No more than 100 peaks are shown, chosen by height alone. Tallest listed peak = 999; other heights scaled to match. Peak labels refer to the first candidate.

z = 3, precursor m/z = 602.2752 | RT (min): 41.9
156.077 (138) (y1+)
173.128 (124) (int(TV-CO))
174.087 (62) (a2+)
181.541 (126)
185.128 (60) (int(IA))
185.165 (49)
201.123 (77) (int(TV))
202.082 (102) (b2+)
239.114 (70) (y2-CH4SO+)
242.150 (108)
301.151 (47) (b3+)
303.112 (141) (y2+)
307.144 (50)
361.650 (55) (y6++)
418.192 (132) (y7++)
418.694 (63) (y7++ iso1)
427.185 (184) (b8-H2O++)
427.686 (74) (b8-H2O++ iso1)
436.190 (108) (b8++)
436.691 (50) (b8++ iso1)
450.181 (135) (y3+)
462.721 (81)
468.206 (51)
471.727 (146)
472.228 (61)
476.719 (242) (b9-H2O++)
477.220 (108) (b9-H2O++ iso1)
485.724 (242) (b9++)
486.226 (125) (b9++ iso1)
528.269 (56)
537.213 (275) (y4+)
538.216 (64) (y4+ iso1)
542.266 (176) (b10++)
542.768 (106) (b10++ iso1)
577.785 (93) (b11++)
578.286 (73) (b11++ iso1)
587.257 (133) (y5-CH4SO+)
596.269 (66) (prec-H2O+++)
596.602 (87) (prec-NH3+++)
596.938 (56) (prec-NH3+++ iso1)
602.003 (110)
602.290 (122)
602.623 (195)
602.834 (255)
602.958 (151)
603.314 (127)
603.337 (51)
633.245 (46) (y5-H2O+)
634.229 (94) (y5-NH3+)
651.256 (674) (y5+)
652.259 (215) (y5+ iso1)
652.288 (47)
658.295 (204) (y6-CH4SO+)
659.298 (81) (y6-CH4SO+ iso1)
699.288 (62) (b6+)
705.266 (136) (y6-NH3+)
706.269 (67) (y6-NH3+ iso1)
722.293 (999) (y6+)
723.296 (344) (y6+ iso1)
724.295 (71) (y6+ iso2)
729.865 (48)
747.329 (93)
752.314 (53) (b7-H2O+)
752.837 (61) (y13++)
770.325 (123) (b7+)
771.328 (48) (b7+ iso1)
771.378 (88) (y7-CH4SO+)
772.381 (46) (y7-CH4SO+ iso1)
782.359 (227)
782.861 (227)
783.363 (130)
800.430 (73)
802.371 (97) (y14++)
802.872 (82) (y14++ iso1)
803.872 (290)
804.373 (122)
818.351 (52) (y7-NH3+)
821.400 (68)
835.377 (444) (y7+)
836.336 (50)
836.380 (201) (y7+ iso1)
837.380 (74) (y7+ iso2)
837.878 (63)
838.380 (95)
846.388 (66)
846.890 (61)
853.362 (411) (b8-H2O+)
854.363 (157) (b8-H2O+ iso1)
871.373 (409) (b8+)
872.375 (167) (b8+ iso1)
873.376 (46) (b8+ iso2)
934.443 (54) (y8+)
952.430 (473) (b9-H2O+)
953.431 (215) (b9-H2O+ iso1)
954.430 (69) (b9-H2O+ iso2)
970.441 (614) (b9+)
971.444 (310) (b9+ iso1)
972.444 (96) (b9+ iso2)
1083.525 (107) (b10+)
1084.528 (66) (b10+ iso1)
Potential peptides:
1. NSVC[+57.0215]HTATVIANSFM[+15.9949]H | 99%
Molecular formula: C75H117N23O25S2 | Calculated monoisotopic mass: 1803.8032 Da | Precursor mass error: +0.3 ppm | Share of listed intensity explained: 76% | Protein: 26S proteasome non-ATPase regulatory subunit 1 (PSMD1, Q99460) | Protein positions: 362-377 | Taxon: Homo sapiens | Precursor neutral mass: 1803.804 Da | Peptide ends: one end was not made by the enzyme | Order taken from the database: N1-S2, C4-T6

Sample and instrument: The sample was sourced from Homo sapiens. Conditions of this sample: treatment: in situ SDA crosslinking with UV; fraction: SEC fraction 9. Protease: trypsin. The measurements were made on Orbitrap Eclipse.